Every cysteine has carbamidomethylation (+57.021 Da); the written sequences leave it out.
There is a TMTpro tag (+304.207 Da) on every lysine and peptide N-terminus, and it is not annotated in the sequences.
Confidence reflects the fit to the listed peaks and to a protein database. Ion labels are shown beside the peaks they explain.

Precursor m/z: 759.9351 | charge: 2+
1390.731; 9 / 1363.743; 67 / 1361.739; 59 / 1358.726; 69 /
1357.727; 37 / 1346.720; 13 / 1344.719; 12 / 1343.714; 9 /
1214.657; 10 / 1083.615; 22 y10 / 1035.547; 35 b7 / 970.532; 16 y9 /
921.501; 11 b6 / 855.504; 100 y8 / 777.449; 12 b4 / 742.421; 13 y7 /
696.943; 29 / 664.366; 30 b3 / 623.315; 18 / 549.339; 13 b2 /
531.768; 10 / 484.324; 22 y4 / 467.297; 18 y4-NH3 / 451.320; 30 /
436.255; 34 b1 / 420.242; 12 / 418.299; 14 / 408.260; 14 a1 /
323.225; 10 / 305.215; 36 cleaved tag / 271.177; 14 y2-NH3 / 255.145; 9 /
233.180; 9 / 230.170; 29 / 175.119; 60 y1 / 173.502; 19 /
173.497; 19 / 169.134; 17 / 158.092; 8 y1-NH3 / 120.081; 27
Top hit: MIDLSGNPVLR
Match confidence: near certain, 99%
Mods: only the fixed ones
Chemical formula: C60[13C]7H116N16[15N]2O19S
Monoisotopic mass: 1517.8560 Da
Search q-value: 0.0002
Protein match: CDP-diacylglycerol--inositol 3-phosphatidyltransferase (Cdipt, P70500)
Species: Rattus norvegicus
Order not fixed by the main ion series: S5-G6, P8-L10

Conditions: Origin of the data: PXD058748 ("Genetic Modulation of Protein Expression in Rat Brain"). Taxon: Rattus norvegicus. Sample conditions: material: whole brain. The proteins were cleaved with trypsin. The mass spectrometer used was Orbitrap Fusion, with HCD as the fragmentation method.